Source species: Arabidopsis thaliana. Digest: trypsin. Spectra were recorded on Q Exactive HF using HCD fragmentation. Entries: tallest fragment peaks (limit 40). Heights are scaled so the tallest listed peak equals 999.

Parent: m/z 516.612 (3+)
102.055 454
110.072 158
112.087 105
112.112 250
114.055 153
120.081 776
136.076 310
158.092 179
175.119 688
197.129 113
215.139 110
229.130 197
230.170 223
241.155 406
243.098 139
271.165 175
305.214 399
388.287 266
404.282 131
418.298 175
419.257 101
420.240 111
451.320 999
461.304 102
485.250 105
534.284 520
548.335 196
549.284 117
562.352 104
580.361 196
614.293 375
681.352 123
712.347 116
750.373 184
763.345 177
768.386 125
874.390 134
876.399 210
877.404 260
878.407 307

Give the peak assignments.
{"y1 +K[+304.2071]": 451.320, "y2 +E": 580.361, "b1 +[+304.2071]-N": 419.257, "b2 +D": 534.284, "b3 +F": 681.352, "b4 +S": 768.386, "y2-H2O": 562.352, "b4-H2O": 750.373, "E immonium": 102.055, "F immonium": 120.081, "intact tag": 305.214}

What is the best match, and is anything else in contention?
[+304.2071]-NDFSAEEK[+304.2071]
P(correct): 0.99
Could also be: nothing close

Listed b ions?
b1, b2, b3 and b4.

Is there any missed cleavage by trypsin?
No missed cleavages.

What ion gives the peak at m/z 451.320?
m/z 451.320 corresponds to y1, i.e. the last residue (K), charge 1+.